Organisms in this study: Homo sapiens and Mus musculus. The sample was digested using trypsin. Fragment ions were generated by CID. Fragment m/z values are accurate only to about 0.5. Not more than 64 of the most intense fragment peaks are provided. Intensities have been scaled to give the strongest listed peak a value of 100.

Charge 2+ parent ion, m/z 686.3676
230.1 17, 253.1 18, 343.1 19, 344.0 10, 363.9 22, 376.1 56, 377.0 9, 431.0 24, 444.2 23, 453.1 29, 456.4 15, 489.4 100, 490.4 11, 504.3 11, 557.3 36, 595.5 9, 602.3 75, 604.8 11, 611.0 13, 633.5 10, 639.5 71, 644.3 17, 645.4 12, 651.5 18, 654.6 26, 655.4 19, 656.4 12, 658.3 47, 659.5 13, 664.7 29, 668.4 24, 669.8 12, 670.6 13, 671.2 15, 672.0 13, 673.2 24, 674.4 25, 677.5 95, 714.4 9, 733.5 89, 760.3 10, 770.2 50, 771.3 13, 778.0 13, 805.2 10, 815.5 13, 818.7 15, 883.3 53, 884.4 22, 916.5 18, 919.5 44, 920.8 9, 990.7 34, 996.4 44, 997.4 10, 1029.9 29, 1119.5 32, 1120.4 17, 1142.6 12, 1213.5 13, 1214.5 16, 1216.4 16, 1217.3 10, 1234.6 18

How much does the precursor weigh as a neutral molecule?
Result 1370.721 Da; calc: (m/z − 1.00728) × 2.

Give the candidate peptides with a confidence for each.
HDEAWMILK[TMT6plex] [99%]

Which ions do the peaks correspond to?
  253.1 b2
  376.1 y1
  377.0 y1 isotope
  453.1 b4
  489.4 y2
  490.4 y2 isotope
  602.3 y3
  677.5 parent-18^2+
  733.5 y4
  770.2 b6
  771.3 b6 isotope
  883.3 b7
  884.4 b7 isotope
  919.5 y5
  996.4 b8
  997.4 b8 isotope
  1119.5 y7
  1120.4 y7 isotope
  1234.6 y8